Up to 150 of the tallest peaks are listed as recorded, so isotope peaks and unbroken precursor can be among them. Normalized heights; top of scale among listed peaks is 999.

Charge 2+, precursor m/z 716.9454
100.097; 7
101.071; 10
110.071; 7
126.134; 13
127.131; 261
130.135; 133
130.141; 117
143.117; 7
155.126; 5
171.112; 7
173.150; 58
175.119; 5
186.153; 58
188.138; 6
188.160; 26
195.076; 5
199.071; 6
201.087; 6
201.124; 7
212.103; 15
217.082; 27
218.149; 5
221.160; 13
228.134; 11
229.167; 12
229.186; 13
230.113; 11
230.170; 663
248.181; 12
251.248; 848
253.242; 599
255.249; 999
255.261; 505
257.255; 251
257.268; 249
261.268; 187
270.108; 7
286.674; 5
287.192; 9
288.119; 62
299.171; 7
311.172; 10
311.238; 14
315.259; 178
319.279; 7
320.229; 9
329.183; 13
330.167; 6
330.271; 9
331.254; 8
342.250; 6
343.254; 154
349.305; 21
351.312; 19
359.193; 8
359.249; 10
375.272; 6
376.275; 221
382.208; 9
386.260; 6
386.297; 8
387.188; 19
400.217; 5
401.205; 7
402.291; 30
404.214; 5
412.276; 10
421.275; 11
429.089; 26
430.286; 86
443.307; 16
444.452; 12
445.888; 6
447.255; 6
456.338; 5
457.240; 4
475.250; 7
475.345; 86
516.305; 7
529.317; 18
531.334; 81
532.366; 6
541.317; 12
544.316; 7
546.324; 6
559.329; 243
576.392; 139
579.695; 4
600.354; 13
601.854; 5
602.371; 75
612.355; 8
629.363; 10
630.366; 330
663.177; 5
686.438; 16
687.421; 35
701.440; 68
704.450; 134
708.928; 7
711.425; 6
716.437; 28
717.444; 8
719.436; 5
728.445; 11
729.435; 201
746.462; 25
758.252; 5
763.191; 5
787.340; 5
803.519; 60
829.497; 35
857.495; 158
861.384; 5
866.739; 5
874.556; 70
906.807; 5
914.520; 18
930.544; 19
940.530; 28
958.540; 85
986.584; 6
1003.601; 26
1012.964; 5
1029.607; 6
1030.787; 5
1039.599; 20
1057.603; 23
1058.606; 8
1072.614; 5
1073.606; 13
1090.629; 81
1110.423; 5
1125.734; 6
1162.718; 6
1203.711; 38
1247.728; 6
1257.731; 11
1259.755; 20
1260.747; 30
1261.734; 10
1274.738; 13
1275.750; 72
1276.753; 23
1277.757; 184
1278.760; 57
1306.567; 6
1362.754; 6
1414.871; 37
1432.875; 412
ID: (tmt)-LSEAVQTVK(tmt) (confident, 99%)
Modifications: a TMT 6/10/11-plex tag on the N-terminus and a TMT 6/10/11-plex tag on K9 | Formula: C58[13C]8H115N13[15N]2O19 | Intensity explained: 47% | Backbone bonds with an ion: 8 of 8 | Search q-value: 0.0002 | Protein: Arginase (A0A3Q2DDG9) | Protein positions: 113-121 | Species: Cyprinodon variegatus | Observed mass: 1431.876 Da | Residues the ladder does not order: none
Peaks accounted for:
- 376.28: y1
- 475.35: y2
- 576.39: y3
- 704.45: y4
- 803.52: y5
- 874.56: y6
- 1003.60: y7
- 1090.63: y8
- 343.25: b1
- 430.29: b2
- 559.33: b3
- 630.37: b4
- 729.44: b5
- 857.50: b6
- 958.54: b7
- 1057.60: b8
- 359.25: y1-NH3
- 686.44: y4-H2O
- 687.42: y4-NH3
- 1072.61: y8-H2O
- 1073.61: y8-NH3
- 412.28: b2-H2O
- 541.32: b3-H2O
- 612.36: b4-H2O
- 711.43: b5-H2O
- 940.53: b7-H2O
- 1039.60: b8-H2O
- 315.26: a1
- 402.29: a2
- 531.33: a3
- 602.37: a4
- 701.44: a5
- 829.50: a6
- 930.54: a7
- 1432.88: precursor
- 270.11: int(SEA-H2O)
- 288.12: int(SEA)
- 299.17: int(AVQ)
- 311.17: int(VQT-H2O)
- 329.18: int(VQT)
- 387.19: int(SEAV)
- 400.22: int(AVQT)
- 101.07: imm. Q
- 230.17: intact tag
- 126.13: tag reporter
- 127.13: tag reporter
- 130.14: tag reporter
- 130.14: tag reporter
- 1058.61: b8 isotope

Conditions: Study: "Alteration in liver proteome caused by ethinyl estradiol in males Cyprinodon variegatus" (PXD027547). Source organism: Cyprinodon variegatus. For digestion, trypsin was used. Spectrometer: LTQ Orbitrap Elite.